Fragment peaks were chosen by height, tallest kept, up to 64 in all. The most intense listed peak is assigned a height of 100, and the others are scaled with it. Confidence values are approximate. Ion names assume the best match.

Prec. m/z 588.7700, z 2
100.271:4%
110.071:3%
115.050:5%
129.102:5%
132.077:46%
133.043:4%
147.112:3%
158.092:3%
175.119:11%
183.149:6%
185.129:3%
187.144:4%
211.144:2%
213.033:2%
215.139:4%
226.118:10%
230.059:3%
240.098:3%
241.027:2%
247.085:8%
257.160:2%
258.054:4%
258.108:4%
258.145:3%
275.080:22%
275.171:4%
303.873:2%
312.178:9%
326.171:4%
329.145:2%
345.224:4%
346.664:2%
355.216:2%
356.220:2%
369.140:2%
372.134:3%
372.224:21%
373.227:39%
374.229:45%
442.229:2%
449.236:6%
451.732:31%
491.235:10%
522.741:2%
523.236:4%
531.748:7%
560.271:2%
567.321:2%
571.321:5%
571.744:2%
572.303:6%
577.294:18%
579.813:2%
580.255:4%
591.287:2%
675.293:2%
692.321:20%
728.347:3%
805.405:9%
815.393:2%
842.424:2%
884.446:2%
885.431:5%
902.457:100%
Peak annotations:
110.071: imm. H
133.043: imm. C(cam)
158.092: y1-NH3
175.119: y1
183.149: PI-CO internal
211.144: PI internal
247.085: a2
258.054: b2-NH3
275.080: b2
312.178: y2
326.171: PID internal
346.664: y5++
372.134: b3
449.236: y3
451.732: y7++
522.741: y8-H2O++
523.236: y8-NH3++
531.748: y8++
560.271: y4-NH3
577.294: y4
580.255: parent-NH3++
591.287: PIDQH internal
675.293: y5-NH3
692.321: y5
728.347: PIDQHH internal
805.405: y6
884.446: y7-H2O
885.431: y7-NH3
902.457: y7
Interpretation: NC[Carbamidomethyl]PIDQHHR
Confidence: secure, 99%
Monoisotopic mass: 1175.5254 Da
Precursor error: +0.0 ppm
Matched intensity: 54%
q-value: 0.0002
Residues the ladder does not order: none

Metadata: Derived from Homo sapiens. The sample: material: right atrium biopsy; clinical group: mitral valve regurgitation; fraction: 9. Digestion: trypsin. Instrument = Q Exactive; fragmentation = HCD.